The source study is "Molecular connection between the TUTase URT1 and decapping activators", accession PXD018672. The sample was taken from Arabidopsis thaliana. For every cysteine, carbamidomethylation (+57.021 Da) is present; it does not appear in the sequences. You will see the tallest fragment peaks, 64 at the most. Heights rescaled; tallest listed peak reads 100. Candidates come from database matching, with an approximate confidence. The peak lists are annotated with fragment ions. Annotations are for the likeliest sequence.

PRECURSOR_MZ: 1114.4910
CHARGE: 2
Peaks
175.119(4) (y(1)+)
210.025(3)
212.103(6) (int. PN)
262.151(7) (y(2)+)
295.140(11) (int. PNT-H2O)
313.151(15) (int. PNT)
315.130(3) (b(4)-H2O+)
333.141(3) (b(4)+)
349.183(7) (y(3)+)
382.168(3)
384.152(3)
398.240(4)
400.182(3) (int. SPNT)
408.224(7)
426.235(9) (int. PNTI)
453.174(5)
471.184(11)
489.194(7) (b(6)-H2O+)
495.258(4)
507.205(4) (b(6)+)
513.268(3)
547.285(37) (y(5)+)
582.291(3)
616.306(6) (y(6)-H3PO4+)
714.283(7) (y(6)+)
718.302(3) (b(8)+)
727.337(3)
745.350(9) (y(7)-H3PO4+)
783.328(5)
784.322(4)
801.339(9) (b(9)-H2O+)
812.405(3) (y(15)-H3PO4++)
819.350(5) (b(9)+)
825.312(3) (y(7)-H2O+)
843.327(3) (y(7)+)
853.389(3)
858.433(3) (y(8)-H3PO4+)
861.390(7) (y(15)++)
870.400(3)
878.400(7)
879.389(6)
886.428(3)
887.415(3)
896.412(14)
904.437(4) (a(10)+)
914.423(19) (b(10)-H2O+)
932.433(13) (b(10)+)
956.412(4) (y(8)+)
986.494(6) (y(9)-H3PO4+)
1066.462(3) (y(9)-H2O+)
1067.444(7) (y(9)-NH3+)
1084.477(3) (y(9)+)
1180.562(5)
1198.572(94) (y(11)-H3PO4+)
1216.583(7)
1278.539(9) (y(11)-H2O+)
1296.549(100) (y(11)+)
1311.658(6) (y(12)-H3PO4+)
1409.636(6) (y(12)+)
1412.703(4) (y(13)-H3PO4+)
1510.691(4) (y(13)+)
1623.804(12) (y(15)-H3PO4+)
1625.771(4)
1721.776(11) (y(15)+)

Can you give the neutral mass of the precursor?
2226.967 Da, the result of (m/z minus 1.00728) times 2.

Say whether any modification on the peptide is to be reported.
Yes, it carries phosphorylation on S16.

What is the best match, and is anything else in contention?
{"TSGSSSPNTIPDQIES(ph)PTSSR": "99%"}

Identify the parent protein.
BTB/POZ and MATH domain-containing protein 6 (BPM6, A1L4W5), residues 8 to 28.